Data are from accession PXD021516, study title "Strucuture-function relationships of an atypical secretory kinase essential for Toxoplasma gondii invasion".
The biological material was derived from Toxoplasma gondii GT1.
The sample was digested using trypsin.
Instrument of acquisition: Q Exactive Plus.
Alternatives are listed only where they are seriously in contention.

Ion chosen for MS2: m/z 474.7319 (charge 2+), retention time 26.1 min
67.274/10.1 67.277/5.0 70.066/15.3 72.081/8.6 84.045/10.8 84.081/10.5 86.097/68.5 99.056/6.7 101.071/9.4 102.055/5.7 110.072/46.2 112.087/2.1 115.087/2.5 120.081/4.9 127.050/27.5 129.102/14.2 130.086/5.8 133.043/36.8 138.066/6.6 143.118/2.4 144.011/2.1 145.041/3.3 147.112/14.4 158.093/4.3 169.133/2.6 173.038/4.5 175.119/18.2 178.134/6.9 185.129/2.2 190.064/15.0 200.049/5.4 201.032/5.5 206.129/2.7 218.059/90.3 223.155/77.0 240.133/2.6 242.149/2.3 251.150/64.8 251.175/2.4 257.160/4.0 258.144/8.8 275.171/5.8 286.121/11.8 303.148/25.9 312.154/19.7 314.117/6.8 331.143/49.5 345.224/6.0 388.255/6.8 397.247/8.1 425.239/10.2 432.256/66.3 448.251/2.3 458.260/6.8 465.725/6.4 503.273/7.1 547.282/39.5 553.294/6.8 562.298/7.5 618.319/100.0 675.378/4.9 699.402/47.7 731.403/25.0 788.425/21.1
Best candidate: C[+57.0215]GIADSGLR
Certainty: 99%
Alternatives: none close
Chemical formula: C37H65N13O14S; Precursor mass error: -0.2 ppm; Matched intensity: 53%; Bonds covered: 7 of 8; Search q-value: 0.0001; Species: Toxoplasma gondii; Measured neutral mass: 947.449 Da; Order not shown by the fragments: G7-L8
Peak identities: imm. L/I (86.097) | imm. R-NH3 (112.087) | a1 (133.043) | y1-NH3 (158.093) | y1 (175.119) | internal-IA (185.129) | a2 (190.064) | b2-H2O (200.049) | b2 (218.059) | internal-SGL-H2O (240.133) | internal-GIA (242.149) | internal-SGL (258.144) | a3 (303.148) | b3 (331.143) | y3 (345.224) | y4 (432.256) | precursor-H2O++ (465.725) | y5 (547.282) | y6 (618.319) | y7 (731.403) | y8 (788.425)
Probably mixed in: HLPVDIQK [z=2] - y1 (147.112) | b2 (251.150) | y2 (275.171) | y3 (388.255) | b5 (562.298) | b6 (675.378) | y6 (699.402)